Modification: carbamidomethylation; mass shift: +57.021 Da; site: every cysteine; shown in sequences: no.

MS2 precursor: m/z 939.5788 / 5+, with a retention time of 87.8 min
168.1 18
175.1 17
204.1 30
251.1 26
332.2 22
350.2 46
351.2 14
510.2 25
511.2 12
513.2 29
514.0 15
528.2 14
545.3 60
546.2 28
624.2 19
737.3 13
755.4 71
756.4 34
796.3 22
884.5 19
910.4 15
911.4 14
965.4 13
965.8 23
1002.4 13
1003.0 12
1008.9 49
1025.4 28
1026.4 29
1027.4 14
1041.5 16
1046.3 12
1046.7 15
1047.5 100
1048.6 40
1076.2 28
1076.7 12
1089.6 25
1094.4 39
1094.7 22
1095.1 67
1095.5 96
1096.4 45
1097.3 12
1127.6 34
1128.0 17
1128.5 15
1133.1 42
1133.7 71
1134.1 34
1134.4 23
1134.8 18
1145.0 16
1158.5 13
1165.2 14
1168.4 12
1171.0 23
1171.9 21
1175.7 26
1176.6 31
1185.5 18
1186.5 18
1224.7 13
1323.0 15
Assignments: y1 at 175.1, y5 at 545.3, y7 at 755.4, y8 at 884.5, y9 at 1047.5, y10 at 1175.7, y24 3+ at 965.4, y26 3+ at 1046.7, y29 3+ at 1133.1, b2 at 251.1, b3 at 350.2, b4 at 510.2, b5 at 624.2, b7 at 796.3, b8 at 910.4, b9 at 1025.4, b9 2+ at 513.2, b10 at 1185.5, y5-NH3 at 528.2, y10-NH3 at 1158.5, b3-H2O at 332.2, b10-NH3 at 1168.4, b23-H2O 2+ at 1323.0, y7-H2O or y12 2+ at 737.3, y28 3+ or y18 2+ at 1094.4, b3 13C at 351.2, y5 13C at 546.2, y7 13C at 756.4, y9 13C at 1048.6
Peptide candidates:
* HLVCNGDNDCLDGSDESDCEDVRVTEDDCHQYEPIPGSER (confidence 0.99)
Modified residues: only the fixed ones
Monoisotopic mass: 4692.8606 Da
Mass error: -0.6 ppm
Intensity explained: 48%
Bond coverage: 17 of 39
Species: Mus musculus

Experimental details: organism=Mus musculus. Enzyme used for proteolysis: trypsin. Fragments were measured at unit resolution, so match them within 0.5 m/z.